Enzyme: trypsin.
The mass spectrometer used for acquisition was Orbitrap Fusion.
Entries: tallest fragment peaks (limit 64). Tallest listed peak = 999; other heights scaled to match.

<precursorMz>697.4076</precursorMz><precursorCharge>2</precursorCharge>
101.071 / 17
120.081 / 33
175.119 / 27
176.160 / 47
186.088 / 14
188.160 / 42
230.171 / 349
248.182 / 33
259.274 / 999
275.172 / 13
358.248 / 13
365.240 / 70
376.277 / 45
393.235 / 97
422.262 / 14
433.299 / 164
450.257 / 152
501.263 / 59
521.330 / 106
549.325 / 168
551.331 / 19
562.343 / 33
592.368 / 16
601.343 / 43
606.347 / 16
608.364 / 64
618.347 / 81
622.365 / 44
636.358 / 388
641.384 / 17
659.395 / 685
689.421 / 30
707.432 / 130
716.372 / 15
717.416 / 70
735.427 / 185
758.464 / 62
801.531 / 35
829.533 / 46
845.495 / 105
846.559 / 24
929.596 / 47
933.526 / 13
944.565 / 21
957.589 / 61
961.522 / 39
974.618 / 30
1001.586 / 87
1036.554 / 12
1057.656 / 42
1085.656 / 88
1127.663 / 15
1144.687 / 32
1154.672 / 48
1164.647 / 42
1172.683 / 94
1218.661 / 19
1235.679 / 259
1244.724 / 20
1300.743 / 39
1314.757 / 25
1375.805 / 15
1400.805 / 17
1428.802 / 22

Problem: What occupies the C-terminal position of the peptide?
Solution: K, that is, lysine.

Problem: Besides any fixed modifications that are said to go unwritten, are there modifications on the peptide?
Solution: The answer is yes: a TMT 6/10/11-plex tag on the N-terminus and a TMT 6/10/11-plex tag on K9.

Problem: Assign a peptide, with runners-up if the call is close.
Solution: [TMT6plex]-YGVSVPEGK[TMT6plex] - 99%

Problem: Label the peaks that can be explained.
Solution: 230.17: cleaved tag, 365.24: a1, 376.28: y1, 393.24: b1, 422.26: a2, 433.30: y2, 450.26: b2, 521.33: a3, 549.33: b3, 562.34: y3, 608.36: a4, 618.35: b4-H2O, 636.36: b4, 641.38: y4-H2O, 659.40: y4, 707.43: a5, 717.42: b5-H2O, 735.43: b5, 758.46: y5, 845.50: y6, 933.53: a7, 944.57: y7, 961.52: b7, 1001.59: y8

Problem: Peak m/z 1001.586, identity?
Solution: For m/z 1001.586, the assignment is y8: the last 8 residues (GVSVPEGK), charge 1+.